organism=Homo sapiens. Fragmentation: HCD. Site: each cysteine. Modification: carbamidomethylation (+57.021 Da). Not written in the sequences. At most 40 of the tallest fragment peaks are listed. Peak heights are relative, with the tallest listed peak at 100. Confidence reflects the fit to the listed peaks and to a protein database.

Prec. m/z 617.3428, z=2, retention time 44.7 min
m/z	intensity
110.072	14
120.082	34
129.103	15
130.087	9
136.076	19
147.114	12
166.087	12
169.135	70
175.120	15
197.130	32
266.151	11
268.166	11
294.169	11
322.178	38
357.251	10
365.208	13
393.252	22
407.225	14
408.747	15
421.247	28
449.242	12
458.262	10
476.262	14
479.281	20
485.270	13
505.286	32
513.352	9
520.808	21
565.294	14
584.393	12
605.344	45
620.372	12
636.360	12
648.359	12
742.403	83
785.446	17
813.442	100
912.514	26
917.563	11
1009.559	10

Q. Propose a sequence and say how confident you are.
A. [Gln->pyro-Glu]-QLPVAHRPSVF [near certain]

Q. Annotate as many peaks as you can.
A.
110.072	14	Imm-H
120.082	34	Imm-F
129.103	15	none
130.087	9	none
136.076	19	none
147.114	12	none
166.087	12	y1
169.135	70	none
175.120	15	none
197.130	32	a2
266.151	11	none
268.166	11	int. PVA
294.169	11	y5-H2O^2
322.178	38	b3
357.251	10	none
365.208	13	int. AHR
393.252	22	a4
407.225	14	y7^2
408.747	15	none
421.247	28	b4
449.242	12	y4
458.262	10	none
476.262	14	b9-H2O^2
479.281	20	none
485.270	13	b9^2
505.286	32	y9^2
513.352	9	none
520.808	21	none
565.294	14	none
584.393	12	none
605.344	45	y5
620.372	12	none
636.360	12	none
648.359	12	none
742.403	83	y6
785.446	17	b7
813.442	100	y7
912.514	26	y8
917.563	11	none
1009.559	10	y9

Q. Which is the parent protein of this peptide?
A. SURP and G-patch domain-containing protein 1 (SUGP1, Q8IWZ8), residues 151 to 161.

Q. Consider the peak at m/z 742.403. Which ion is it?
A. The ion at m/z 742.403 is y6, corresponding to the last 6 residues (HRPSVF), charge 1+.